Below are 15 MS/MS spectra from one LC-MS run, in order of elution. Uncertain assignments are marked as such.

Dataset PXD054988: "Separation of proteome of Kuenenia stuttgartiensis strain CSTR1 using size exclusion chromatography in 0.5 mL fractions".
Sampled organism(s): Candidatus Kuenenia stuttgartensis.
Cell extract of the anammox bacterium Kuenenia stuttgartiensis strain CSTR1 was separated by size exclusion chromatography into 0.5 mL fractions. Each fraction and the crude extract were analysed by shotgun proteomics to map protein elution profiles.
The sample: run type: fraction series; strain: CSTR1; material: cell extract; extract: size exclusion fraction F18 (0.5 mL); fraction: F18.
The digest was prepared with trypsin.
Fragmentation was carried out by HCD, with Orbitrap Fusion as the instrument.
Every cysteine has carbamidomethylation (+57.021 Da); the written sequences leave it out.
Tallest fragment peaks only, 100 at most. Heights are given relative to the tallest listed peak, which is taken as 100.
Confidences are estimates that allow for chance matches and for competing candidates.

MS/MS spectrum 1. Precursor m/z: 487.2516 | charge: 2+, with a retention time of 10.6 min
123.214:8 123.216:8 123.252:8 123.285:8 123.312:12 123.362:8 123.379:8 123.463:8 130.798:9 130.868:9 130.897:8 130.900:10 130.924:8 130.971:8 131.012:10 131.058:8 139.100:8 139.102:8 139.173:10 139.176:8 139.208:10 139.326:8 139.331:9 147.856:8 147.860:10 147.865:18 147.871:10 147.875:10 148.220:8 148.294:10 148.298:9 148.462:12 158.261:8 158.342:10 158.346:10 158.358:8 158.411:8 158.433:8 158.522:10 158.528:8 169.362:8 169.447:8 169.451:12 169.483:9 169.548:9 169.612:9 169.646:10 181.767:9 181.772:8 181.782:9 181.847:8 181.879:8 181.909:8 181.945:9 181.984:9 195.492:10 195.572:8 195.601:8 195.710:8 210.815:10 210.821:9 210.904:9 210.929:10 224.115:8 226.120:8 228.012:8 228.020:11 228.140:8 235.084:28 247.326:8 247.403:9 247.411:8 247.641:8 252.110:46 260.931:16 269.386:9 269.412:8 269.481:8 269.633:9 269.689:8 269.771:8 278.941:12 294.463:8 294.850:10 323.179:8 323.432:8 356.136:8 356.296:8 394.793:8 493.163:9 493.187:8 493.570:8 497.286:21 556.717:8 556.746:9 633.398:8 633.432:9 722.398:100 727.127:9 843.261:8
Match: no confident match
Precursor neutral mass: 972.489 Da

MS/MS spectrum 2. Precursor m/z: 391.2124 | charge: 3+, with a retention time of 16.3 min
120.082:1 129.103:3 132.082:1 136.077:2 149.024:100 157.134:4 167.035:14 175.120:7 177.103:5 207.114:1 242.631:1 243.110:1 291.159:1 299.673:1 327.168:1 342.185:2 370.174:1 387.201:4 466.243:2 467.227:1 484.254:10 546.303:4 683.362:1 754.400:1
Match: no reliable match
Precursor neutral mass: 1170.615 Da

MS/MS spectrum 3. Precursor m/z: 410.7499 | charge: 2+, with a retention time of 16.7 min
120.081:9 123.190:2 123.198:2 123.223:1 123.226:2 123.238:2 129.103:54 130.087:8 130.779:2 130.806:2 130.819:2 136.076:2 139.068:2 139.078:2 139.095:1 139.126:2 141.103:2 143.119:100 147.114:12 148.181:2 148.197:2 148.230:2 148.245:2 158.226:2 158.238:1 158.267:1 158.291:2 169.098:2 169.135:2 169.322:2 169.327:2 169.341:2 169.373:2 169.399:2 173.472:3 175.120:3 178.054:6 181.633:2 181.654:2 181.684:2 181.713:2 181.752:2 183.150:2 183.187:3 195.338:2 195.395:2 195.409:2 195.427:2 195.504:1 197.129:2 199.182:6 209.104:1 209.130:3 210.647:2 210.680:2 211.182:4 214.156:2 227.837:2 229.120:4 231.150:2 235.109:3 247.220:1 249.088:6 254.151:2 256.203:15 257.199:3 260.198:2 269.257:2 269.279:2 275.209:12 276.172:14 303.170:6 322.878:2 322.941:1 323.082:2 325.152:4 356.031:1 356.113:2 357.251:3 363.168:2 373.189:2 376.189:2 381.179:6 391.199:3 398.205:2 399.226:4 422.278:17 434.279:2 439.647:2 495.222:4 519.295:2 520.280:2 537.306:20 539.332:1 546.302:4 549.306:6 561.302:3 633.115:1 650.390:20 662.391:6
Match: GIVEFKK
Confidence: 30%
Other candidates: nothing close
Precursor neutral mass: 819.485 Da
Assignments: y1 147.114; y2 275.209; y3 422.278; y5 650.390; b4 399.226; y1-H2O 129.103; y1-NH3 130.087; y2-H2O 257.199; a2 143.119; int VEF 376.189; imm F 120.081

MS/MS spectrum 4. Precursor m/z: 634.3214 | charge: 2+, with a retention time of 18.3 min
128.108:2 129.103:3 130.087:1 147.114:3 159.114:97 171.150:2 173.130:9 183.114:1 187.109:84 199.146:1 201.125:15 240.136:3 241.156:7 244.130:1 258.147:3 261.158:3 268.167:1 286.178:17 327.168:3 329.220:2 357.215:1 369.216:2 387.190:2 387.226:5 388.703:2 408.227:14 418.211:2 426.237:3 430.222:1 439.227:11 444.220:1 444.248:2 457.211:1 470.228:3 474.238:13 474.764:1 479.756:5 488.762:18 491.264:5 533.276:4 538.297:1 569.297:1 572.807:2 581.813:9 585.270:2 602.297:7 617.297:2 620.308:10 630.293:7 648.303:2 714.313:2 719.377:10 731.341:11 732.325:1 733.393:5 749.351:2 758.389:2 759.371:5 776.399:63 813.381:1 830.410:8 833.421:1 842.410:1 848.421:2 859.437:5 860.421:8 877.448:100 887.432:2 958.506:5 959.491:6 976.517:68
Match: unidentified
Precursor neutral mass: 1266.628 Da

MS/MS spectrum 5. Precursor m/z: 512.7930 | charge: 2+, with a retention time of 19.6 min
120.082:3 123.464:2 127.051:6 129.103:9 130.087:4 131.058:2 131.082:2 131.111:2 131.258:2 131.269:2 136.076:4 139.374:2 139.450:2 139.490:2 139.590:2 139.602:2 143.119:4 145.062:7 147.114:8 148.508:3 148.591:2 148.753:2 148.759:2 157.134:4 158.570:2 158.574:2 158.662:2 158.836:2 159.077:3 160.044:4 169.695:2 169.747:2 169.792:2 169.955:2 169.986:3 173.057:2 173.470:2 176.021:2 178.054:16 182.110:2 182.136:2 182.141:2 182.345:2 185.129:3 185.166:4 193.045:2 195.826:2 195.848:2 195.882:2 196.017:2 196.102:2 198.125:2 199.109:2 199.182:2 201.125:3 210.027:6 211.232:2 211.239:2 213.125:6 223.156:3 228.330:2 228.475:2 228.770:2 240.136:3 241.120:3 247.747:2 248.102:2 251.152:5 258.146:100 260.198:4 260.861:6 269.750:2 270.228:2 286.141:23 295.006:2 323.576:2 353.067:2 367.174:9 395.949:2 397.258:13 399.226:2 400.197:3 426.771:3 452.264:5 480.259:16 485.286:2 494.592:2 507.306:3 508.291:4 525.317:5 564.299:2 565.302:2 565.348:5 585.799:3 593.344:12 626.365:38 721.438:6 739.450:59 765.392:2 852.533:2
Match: unidentified
Precursor neutral mass: 1023.571 Da

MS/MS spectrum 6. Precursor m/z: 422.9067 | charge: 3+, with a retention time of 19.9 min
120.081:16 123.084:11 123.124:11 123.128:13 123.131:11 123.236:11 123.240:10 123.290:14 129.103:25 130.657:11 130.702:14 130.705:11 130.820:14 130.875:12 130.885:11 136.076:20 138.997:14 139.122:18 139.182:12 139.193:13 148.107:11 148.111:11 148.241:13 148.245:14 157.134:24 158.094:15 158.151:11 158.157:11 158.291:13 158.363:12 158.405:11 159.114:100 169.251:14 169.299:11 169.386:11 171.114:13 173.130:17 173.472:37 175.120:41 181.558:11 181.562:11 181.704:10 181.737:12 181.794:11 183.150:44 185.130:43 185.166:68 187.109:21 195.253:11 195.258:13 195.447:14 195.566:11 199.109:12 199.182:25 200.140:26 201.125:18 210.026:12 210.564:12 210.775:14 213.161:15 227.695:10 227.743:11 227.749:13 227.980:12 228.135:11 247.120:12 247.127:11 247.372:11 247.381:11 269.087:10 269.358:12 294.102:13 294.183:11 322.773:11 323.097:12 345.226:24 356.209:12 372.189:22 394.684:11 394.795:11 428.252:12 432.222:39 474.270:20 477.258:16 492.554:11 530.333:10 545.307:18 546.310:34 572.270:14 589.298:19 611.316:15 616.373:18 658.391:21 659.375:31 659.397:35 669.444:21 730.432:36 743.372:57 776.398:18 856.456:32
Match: unassigned
Precursor neutral mass: 1265.698 Da

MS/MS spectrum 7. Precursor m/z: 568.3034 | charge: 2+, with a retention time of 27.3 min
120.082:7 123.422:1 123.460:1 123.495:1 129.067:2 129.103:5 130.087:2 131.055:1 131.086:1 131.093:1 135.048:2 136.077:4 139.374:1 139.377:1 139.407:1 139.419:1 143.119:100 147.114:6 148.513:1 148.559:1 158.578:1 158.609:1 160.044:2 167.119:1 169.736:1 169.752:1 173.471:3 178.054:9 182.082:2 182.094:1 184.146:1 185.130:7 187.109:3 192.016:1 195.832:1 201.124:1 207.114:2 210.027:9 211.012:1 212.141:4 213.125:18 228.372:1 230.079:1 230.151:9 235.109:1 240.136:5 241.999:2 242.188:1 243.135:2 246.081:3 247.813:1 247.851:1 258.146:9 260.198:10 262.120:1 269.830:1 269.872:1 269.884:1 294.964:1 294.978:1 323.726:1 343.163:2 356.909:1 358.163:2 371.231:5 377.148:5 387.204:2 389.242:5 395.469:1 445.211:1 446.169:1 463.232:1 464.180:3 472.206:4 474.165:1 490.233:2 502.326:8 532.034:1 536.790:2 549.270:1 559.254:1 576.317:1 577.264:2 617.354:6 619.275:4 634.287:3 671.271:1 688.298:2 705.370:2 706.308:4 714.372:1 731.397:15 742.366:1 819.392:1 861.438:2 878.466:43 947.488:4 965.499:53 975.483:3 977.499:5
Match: DFSGNLIEIK
Confidence: 65%
Other candidates: nothing close
Precursor neutral mass: 1134.592 Da
Assignments: y1 147.114; y2 260.198; y3 389.242; y4 502.326; b6 634.287; y1-H2O 129.103; y1-NH3 130.087; y2-H2O 242.188; y3-H2O 371.231; a2 235.109; imm F 120.082

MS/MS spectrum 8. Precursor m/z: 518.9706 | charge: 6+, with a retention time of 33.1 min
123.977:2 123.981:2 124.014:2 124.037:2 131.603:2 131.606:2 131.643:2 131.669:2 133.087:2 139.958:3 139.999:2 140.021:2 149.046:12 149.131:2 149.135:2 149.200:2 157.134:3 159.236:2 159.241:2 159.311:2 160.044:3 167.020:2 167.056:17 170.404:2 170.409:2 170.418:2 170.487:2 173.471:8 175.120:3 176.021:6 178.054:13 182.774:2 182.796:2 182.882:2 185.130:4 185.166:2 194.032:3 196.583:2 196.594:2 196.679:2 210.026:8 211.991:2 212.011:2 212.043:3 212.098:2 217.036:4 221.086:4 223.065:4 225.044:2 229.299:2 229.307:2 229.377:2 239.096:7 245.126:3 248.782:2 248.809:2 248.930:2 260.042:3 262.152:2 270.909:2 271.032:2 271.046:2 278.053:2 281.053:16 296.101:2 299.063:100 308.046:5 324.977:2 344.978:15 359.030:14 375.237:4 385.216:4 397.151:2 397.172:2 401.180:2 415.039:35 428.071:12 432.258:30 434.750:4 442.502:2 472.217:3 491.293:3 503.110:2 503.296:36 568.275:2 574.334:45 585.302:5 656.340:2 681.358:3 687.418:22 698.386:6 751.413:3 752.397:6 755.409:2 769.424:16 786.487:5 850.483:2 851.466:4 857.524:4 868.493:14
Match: unknown
Precursor neutral mass: 3107.780 Da

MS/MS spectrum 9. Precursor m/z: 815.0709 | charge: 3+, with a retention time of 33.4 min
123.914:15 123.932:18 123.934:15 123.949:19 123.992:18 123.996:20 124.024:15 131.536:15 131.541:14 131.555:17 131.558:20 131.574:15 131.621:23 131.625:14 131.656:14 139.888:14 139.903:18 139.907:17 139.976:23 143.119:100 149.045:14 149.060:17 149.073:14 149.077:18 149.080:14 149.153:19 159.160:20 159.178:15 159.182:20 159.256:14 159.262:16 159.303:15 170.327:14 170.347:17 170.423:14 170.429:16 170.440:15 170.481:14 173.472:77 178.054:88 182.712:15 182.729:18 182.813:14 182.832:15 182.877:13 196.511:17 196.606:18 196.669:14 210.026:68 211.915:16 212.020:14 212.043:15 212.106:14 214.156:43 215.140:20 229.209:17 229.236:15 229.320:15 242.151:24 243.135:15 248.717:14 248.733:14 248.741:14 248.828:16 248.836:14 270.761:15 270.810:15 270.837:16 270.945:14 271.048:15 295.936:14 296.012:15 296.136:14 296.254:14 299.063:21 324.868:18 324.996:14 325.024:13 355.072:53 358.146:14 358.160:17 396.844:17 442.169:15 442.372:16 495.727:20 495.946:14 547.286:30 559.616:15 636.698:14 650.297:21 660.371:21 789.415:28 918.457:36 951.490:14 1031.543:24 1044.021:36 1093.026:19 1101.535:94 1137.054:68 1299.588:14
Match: no confident match
Precursor neutral mass: 2442.191 Da

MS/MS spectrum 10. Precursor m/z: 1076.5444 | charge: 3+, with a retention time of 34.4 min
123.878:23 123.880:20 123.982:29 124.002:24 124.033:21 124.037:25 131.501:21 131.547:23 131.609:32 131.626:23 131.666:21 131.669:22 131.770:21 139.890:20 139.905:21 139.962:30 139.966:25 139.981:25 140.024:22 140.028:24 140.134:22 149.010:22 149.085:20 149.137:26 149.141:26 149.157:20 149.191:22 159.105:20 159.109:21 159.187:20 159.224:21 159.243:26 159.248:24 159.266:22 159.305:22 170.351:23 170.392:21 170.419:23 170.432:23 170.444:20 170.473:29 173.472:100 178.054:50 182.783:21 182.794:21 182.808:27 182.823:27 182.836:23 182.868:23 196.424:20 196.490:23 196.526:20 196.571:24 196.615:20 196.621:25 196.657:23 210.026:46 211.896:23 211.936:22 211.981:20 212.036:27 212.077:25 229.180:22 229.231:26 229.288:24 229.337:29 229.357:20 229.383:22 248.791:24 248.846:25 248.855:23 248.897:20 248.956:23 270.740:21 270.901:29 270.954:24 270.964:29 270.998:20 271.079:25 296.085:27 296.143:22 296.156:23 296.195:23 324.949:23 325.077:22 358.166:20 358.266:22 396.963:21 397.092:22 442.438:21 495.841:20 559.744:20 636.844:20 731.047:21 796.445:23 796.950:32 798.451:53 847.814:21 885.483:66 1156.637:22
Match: no reliable match
Precursor neutral mass: 3226.611 Da

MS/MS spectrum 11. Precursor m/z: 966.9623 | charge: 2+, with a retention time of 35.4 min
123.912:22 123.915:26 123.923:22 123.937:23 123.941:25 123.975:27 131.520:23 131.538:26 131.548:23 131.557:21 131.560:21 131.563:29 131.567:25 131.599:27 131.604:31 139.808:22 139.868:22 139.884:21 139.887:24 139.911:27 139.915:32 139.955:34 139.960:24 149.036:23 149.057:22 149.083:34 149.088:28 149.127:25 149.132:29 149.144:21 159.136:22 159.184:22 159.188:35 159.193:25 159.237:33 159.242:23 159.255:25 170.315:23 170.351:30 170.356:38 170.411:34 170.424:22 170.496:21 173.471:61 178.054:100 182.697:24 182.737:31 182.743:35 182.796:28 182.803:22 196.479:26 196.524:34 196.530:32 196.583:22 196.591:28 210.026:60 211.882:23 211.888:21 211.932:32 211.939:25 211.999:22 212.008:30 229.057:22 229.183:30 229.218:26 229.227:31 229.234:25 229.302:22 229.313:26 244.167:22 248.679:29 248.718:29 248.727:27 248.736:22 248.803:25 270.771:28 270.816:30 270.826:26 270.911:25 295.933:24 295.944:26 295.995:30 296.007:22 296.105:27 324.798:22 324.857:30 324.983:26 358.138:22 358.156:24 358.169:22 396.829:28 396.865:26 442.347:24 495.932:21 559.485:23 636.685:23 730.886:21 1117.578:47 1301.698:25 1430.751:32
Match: GVDCAEALDALEELVNSK
Confidence: 55%
Other candidates: nothing close
Precursor neutral mass: 1931.910 Da
Assignments: y10 1117.578; y12 1301.698; y13 1430.751

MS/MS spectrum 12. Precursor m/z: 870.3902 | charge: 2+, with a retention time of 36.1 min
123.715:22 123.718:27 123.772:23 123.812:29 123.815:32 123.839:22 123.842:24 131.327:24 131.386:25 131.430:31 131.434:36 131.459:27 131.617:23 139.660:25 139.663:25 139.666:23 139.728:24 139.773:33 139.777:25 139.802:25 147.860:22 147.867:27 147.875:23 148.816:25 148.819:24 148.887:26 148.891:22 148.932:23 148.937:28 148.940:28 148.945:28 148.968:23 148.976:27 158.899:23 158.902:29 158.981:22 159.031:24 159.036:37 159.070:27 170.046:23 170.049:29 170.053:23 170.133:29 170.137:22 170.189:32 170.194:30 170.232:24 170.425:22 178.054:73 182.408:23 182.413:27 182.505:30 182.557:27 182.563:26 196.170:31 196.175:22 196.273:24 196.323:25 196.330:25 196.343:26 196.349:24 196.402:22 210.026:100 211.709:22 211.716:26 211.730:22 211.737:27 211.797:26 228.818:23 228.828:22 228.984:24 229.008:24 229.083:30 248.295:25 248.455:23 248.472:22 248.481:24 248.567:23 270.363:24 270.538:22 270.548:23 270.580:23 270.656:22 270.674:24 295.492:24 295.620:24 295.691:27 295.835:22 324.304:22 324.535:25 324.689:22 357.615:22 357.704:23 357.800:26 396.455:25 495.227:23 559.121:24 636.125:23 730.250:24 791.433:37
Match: no reliable match
Precursor neutral mass: 1738.766 Da

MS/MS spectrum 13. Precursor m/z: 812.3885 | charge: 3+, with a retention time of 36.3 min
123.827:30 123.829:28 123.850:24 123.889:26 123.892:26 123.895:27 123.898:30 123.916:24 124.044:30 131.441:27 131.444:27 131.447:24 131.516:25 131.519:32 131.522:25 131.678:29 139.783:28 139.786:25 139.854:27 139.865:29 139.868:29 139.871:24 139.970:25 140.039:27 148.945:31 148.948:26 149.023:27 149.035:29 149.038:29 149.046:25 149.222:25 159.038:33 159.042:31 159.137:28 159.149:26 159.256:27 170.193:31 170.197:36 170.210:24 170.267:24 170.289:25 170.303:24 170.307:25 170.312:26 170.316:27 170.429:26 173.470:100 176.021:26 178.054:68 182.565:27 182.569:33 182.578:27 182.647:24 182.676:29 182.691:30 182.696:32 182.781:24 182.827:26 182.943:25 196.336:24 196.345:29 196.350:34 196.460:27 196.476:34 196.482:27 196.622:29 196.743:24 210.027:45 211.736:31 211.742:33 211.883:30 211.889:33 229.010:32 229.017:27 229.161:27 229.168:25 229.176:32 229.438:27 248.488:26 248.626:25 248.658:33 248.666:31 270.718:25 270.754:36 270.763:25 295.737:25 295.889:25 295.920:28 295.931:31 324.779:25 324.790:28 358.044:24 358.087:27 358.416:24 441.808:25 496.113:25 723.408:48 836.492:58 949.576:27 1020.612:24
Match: SFFCASGSEANEGAALISQLFTK
Confidence: 60%
Other candidates: nothing close
Precursor neutral mass: 2434.144 Da
Assignments: y6 723.408; y7 836.492; y8 949.576; y9 1020.612

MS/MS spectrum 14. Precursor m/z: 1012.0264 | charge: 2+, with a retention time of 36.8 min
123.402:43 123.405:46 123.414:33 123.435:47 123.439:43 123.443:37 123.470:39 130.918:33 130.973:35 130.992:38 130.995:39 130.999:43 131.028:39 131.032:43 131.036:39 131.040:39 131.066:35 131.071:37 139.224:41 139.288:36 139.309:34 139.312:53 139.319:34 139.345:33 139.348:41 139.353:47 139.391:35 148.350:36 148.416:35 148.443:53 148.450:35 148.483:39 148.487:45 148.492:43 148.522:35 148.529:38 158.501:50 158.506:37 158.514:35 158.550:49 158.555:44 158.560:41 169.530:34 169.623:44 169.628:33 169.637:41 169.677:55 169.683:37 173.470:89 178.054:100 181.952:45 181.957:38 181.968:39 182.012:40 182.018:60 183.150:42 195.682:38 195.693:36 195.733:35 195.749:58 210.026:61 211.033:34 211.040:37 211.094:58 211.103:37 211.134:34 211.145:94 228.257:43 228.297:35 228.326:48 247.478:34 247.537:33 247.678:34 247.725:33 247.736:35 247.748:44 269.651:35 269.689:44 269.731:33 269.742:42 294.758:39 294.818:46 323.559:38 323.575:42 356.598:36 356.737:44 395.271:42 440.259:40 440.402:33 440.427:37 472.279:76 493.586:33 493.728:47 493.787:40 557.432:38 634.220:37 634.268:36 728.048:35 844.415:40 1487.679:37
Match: LVPIISDLMQDYYPDIK
Confidence: 45%
Other candidates: nothing close
Precursor neutral mass: 2022.038 Da
Assignments: y4 472.279; y12 1487.679

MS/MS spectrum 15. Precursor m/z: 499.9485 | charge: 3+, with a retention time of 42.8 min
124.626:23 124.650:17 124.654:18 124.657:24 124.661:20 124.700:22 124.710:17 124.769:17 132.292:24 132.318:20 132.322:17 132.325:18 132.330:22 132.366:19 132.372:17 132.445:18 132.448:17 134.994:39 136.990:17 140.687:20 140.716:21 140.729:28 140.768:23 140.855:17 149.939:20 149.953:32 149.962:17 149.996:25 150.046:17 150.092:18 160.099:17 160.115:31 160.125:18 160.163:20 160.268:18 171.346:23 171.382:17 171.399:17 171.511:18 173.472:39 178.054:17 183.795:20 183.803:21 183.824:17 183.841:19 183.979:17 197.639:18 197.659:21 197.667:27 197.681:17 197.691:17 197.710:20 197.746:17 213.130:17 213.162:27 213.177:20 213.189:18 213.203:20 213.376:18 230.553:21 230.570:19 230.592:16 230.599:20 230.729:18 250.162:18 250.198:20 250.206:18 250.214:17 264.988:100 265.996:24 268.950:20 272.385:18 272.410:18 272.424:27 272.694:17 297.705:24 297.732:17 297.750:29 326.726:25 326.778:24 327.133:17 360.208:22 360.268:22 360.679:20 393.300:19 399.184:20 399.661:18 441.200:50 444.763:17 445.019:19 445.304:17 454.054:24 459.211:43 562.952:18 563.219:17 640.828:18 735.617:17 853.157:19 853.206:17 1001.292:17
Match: unidentified
Precursor neutral mass: 1496.824 Da